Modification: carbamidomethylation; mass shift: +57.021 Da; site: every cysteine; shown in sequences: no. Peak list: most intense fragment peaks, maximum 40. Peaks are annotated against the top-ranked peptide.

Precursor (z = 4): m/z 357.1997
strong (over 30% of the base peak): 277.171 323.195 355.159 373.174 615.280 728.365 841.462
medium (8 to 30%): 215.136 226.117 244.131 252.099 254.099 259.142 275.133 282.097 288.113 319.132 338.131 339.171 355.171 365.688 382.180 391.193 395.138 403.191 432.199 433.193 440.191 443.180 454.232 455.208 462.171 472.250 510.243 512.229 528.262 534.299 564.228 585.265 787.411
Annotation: 391.193 [y3 +DTR], 528.262 [y4 +H], 615.280 [y5 +S], 728.365 [y6 +I], 841.462 [y7 +I], 259.142 [y2-NH3], 510.243 [y4-H2O], 355.159 [internal-DKE-H2O], 373.174 [internal-DKE]
Proposed sequence: LVDKEIISHDTR
How sure: 0.90
Molecular formula: C61H104N18O21
Mass error: +5.1 ppm
Explained intensity: 44%
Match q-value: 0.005
Stretches of unproven order: L1-E5, D10-R12

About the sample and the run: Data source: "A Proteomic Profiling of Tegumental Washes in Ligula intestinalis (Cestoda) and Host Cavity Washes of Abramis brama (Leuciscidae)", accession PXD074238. Recorded for this sample: extract: PBS wash with protease inhibitors. enzyme=trypsin. For these measurements the instrument was timsTOF Pro.